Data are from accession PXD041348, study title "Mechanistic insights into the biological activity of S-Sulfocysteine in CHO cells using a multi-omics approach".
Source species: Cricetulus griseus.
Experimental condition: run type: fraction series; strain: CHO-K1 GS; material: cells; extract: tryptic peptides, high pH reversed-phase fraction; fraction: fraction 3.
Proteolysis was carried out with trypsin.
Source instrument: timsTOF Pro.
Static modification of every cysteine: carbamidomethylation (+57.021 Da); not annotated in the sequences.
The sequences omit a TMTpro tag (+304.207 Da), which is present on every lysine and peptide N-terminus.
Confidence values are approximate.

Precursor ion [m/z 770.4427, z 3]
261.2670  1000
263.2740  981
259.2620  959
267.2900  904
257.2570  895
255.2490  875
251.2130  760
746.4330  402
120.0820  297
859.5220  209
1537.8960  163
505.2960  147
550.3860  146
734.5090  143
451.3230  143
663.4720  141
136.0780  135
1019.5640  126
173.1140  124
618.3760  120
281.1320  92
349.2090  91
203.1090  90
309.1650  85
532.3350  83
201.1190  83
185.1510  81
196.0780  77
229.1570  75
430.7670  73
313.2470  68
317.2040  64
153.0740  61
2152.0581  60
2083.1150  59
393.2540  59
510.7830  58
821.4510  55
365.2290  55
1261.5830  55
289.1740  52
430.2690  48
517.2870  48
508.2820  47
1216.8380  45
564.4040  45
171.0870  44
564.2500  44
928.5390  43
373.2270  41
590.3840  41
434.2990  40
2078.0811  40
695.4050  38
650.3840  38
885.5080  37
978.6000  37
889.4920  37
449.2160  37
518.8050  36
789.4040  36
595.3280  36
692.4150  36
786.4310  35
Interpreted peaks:
451.3230 y1 +K
550.3860 y2 +V
663.4720 y3 +L
734.5090 y4 +A
505.2960 b2 +AE
618.3760 b3 +I
746.4330 b4 +Q
859.5220 b5 +I
1019.5640 b6 +C
434.2990 y1-NH3
590.3840 a3
ID: AEIQICIEANEALVK (confidence 0.90)
Elemental formula: C89[13C]14H175N21[15N]4O31S
Bond coverage: 9 of 14
Precursor neutral mass: 2308.306 Da